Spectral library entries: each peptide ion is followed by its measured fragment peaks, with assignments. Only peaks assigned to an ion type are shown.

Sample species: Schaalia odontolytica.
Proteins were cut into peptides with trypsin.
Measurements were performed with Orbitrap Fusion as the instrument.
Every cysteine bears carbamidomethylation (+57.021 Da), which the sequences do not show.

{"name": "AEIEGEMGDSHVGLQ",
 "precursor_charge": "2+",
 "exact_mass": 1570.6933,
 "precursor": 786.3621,
 "mz_values": [147.076,173.092,201.087,243.133,300.155,314.170,640.344,812.389,943.432,1129.492,1240.545,1258.541],
 "intensity_values": [14.2,20.1,44.9,23.5,14.0,13.5,29.4,42.6,52.3,100.0,12.9,49.5],
 "annotation": ["y1","a2","b2","y2-NH3","y3-NH3","b3","y6","y8","y9","y11","y12-H2O","y12"]}
Probability correct: 0.90